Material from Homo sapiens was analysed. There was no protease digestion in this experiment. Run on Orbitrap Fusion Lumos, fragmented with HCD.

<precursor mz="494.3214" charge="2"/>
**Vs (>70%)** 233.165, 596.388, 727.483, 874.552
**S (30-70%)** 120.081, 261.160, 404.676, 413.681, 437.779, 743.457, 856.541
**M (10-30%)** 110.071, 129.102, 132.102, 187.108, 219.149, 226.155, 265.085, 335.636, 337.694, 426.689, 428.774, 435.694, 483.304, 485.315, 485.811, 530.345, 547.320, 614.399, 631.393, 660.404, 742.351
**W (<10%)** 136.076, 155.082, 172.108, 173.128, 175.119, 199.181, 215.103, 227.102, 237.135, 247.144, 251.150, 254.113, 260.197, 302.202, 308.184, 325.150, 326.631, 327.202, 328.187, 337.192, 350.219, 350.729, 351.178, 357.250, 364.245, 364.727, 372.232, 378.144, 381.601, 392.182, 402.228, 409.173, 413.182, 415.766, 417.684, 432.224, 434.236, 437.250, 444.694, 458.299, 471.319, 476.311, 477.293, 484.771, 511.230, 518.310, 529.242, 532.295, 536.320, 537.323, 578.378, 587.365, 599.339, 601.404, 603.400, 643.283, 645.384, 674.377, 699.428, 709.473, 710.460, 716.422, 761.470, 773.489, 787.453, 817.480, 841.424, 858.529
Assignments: 132.102 y1 +I, 260.197 y2 +K, 357.250 y3 +P, 458.299 y4 +T, 614.399 y5 +R, 727.483 y6 +L, 364.245 y6^2, 874.552 y7 +F, 437.779 y7^2, 261.160 b2 +LF, 530.345 b4 +LR, 631.393 b5 +T, 364.727 b6^2 +P, 856.541 b7 +K, 428.774 b7^2, 596.388 y5-H2O, 709.473 y6-H2O, 710.460 y6-NH3, 233.165 a2, 603.400 a5, 485.315 precursor-H2O^2, 485.811 precursor-NH3^2, 226.155 int(PK), 327.202 int(TPK), 483.304 int(RTPK), 518.310 int(FLRT), 120.081 immonium F
Candidates, best first:
* LFLRTPKI 99%
Mods: none
Chemical formula: C48H82N12O10
Theoretical neutral mass: 986.6277 Da
Mass error: +0.6 ppm
Explained intensity: 56%
Bonds covered: 7 of 7
Protein match: L-lactate dehydrogenase A chain (LDHA, P00338)
Measured neutral mass: 986.628 Da
Residues whose order the peaks leave open: none